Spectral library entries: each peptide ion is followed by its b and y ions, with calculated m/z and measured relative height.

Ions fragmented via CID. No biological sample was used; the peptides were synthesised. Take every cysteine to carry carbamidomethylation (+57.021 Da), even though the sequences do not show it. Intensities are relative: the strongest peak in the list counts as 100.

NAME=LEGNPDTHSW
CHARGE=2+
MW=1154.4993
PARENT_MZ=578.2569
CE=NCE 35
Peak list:
205.097[3] [y1]
243.134[37] [b2]
292.129[5] [y2]
300.155[5] [b3]
323.135[1] [y5 2+]
371.661[8] [y6 2+]
414.198[34] [b4]
429.188[5] [y3]
432.696[1] [b8 2+]
457.194[3] [y8 2+]
476.212[5] [b9 2+]
511.251[1] [b5]
521.715[4] [y9 2+]
530.236[12] [y4]
626.278[7] [b6]
645.263[6] [y5]
727.326[1] [b7]
742.315[100] [y6]
856.358[7] [y7]
864.385[6] [b8]
913.380[81] [y8]
951.417[5] [b9]
1042.422[4] [y9]
END

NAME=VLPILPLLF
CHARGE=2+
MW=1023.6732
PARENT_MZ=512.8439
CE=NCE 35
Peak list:
166.086[14] [y1]
213.160[1] [b2]
279.170[8] [y2]
423.297[14] [b4]
489.307[97] [y4]
536.381[100] [b5]
602.391[4] [y5]
633.433[1] [b6]
746.517[6] [b7]
812.528[8] [y7]
859.602[19] [b8]
END

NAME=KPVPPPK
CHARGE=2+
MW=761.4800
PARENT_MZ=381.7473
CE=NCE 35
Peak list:
147.113[18] [y1]
211.642[3] [b4 2+]
226.155[15] [b2]
244.166[16] [y2]
260.168[7] [b5 2+]
269.173[2] [y5 2+]
317.700[32] [y6 2+]
325.223[45] [b3]
341.218[11] [y3]
422.276[14] [b4]
438.271[89] [y4]
519.329[14] [b5]
537.340[16] [y5]
616.382[26] [b6]
634.392[100] [y6]
END

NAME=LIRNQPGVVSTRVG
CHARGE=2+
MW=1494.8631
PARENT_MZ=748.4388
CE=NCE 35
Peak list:
227.175[3] [b2]
331.209[3] [y3]
359.216[1] [y7 2+]
383.277[13] [b3]
390.230[1] [b7 2+]
432.257[6] [y4]
436.253[2] [y9 2+]
439.764[8] [b8 2+]
489.298[3] [b9 2+]
497.319[11] [b4]
500.283[1] [y10 2+]
519.289[18] [y5]
557.304[1] [y11 2+]
583.338[4] [b11 2+]
618.357[23] [y6]
625.378[32] [b5]
635.355[12] [y12 2+]
661.389[100] [b12 2+]
691.897[7] [y13 2+]
710.923[20] [b13 2+]
717.425[12] [y7]
722.431[7] [b6]
774.447[7] [y8]
779.452[7] [b7]
871.500[96] [y9]
878.521[28] [b8]
977.589[37] [b9]
999.558[16] [y10]
1064.621[9] [b10]
1113.601[44] [y11]
1165.669[4] [b11]
1269.702[1] [y12]
1321.770[1] [b12]
END

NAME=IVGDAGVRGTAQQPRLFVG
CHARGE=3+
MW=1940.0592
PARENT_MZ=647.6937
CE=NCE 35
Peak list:
213.160[3] [b2]
270.181[1] [b3]
296.184[1] [y5 2+]
322.176[1] [y3]
344.711[1] [y6 2+]
384.722[1] [b8 2+]
385.208[1] [b4]
408.740[1] [y7 2+]
413.233[1] [b9 2+]
435.260[1] [y4]
456.245[1] [b5]
463.756[1] [b10 2+]
472.769[1] [y8 2+]
499.275[1] [b11 2+]
508.288[1] [y9 2+]
513.267[1] [b6]
558.812[1] [y10 2+]
563.304[1] [b12 2+]
587.322[1] [y11 2+]
591.361[1] [y5]
612.335[1] [b7]
627.333[6] [b13 2+]
665.373[2] [y12 2+]
675.860[1] [b14 2+]
688.414[5] [y6]
714.907[1] [y13 2+]
743.418[4] [y14 2+]
753.910[1] [b15 2+]
768.436[1] [b8]
778.936[5] [y15 2+]
810.452[1] [b16 2+]
816.473[1] [y7]
825.458[1] [b9]
836.450[3] [y16 2+]
864.961[100] [y17 2+]
883.987[18] [b17 2+]
914.495[7] [y18 2+]
926.505[1] [b10]
933.521[2] [b18 2+]
944.531[1] [y8]
997.543[1] [b11]
1015.568[1] [y9]
1116.616[1] [y10]
1125.601[1] [b12]
1173.637[1] [y11]
1253.660[1] [b13]
END

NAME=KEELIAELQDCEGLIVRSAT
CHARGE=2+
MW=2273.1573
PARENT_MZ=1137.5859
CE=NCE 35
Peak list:
387.187[2] [b3]
434.236[12] [y4]
500.271[6] [b4]
533.304[20] [y5]
553.287[2] [y10 2+]
585.306[8] [b10 2+]
613.356[20] [b5]
646.388[28] [y6]
665.321[1] [b11 2+]
684.393[13] [b6]
729.843[1] [b12 2+]
731.372[1] [y13 2+]
758.353[1] [b13 2+]
759.472[7] [y7]
813.435[24] [b7]
816.494[43] [y8]
831.412[1] [y15 2+]
871.438[1] [b15 2+]
926.519[31] [b8]
944.496[2] [y17 2+]
945.536[15] [y9]
999.022[29] [b17 2+]
1009.017[2] [y18 2+]
1042.538[11] [b18 2+]
1054.578[26] [b9]
1073.538[15] [y19 2+]
1078.057[80] [b19 2+]
1105.567[100] [y10]
1169.605[47] [b10]
1220.594[59] [y11]
1329.635[6] [b11]
1348.653[58] [y12]
1458.678[20] [b12]
1461.737[75] [y13]
1515.700[5] [b13]
1590.779[48] [y14]
1628.784[21] [b14]
1661.816[88] [y15]
1741.868[18] [b15]
1774.900[22] [y16]
1840.936[17] [b16]
1887.984[10] [y17]
END

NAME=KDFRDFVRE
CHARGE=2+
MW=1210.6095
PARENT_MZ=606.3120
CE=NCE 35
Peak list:
275.653[1] [y4 2+]
333.166[1] [y5 2+]
403.230[10] [y3]
405.201[1] [b6 2+]
454.735[1] [b7 2+]
532.785[35] [b8 2+]
542.265[100] [y8 2+]
547.299[9] [b4]
550.298[76] [y4]
662.326[51] [b5]
665.325[63] [y5]
809.394[3] [b6]
821.426[3] [y6]
908.462[10] [b7]
968.495[4] [y7]
1064.564[4] [b8]
1083.522[2] [y8]
END

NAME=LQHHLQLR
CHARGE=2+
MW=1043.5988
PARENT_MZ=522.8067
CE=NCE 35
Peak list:
175.119[3] [y1]
242.150[5] [b2]
265.176[1] [y4 2+]
288.203[4] [y2]
315.180[1] [b5 2+]
333.706[9] [y5 2+]
379.209[14] [b3]
402.235[100] [y6 2+]
416.262[10] [y3]
435.751[3] [b7 2+]
466.265[7] [y7 2+]
516.268[7] [b4]
529.346[18] [y4]
629.352[6] [b5]
666.405[37] [y5]
757.410[4] [b6]
803.464[38] [y6]
870.494[5] [b7]
931.522[1] [y7]
END

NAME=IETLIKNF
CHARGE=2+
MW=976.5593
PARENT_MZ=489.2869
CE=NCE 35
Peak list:
243.134[49] [b2]
261.158[1] [y4 2+]
280.129[17] [y2]
344.182[13] [b3]
349.726[1] [b6 2+]
408.224[24] [y3]
457.266[17] [b4]
521.308[34] [y4]
570.350[24] [b5]
634.392[19] [y5]
698.445[12] [b6]
735.440[100] [y6]
812.488[20] [b7]
864.483[5] [y7]
END

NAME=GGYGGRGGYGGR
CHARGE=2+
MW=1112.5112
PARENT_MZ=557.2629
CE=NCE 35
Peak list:
175.119[3] [y1]
232.140[1] [y2]
274.632[1] [b6 2+]
278.114[2] [b3]
289.162[5] [y3]
303.143[1] [b7 2+]
331.654[1] [b8 2+]
335.135[2] [b4]
361.688[1] [y7 2+]
390.199[2] [y8 2+]
392.156[2] [b5]
413.186[1] [b9 2+]
418.710[4] [y9 2+]
441.696[1] [b10 2+]
452.225[4] [y4]
470.207[3] [b11 2+]
500.241[5] [y10 2+]
509.247[7] [y5]
528.752[2] [y11 2+]
548.258[100] [b6]
566.268[31] [y6]
605.279[2] [b7]
662.300[5] [b8]
722.369[1] [y7]
779.391[1] [y8]
825.364[10] [b9]
836.412[1] [y9]
882.385[7] [b10]
939.407[18] [b11]
999.476[1] [y10]
1056.497[1] [y11]
END

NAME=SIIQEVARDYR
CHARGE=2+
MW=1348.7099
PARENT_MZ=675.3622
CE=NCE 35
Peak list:
201.123[1] [b2]
314.207[1] [b3]
338.182[70] [y2]
340.677[1] [y5 2+]
390.212[1] [y6 2+]
442.266[1] [b4]
449.261[1] [b8 2+]
453.209[1] [y3]
454.733[1] [y7 2+]
506.775[1] [b9 2+]
518.762[1] [y8 2+]
571.309[1] [b5]
575.304[1] [y9 2+]
588.306[1] [b10 2+]
609.310[1] [y4]
631.846[1] [y10 2+]
670.377[1] [b6]
680.347[1] [y5]
741.414[1] [b7]
779.416[1] [y6]
897.515[2] [b8]
908.458[1] [y7]
1012.542[100] [b9]
1036.517[1] [y8]
1149.601[1] [y9]
1175.605[2] [b10]
1262.685[1] [y10]
END

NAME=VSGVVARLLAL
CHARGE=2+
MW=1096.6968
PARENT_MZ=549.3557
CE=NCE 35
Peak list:
187.108[3] [b2]
203.139[37] [y2]
244.129[4] [b3]
316.223[5] [y3]
335.206[1] [b7 2+]
343.198[16] [b4]
391.748[7] [b8 2+]
427.795[2] [y8 2+]
429.307[4] [y4]
442.266[10] [b5]
448.290[33] [b9 2+]
456.305[1] [y9 2+]
483.808[92] [b10 2+]
499.821[1] [y10 2+]
513.303[5] [b6]
585.408[8] [y5]
656.445[25] [y6]
669.404[9] [b7]
755.514[41] [y7]
782.488[15] [b8]
854.582[3] [y8]
895.572[100] [b9]
911.604[10] [y9]
966.609[11] [b10]
998.636[2] [y10]
END

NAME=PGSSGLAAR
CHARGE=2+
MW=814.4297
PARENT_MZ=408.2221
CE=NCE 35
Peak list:
155.081[38] [b2]
175.119[22] [y1]
242.114[31] [b3]
244.153[9] [y5 2+]
246.156[15] [y2]
317.193[43] [y3]
329.146[24] [b4]
331.185[19] [y7 2+]
386.167[89] [b5]
430.277[28] [y4]
487.299[100] [y5]
499.251[25] [b6]
570.288[11] [b7]
574.331[59] [y6]
641.325[8] [b8]
661.363[99] [y7]
718.384[92] [y8]
END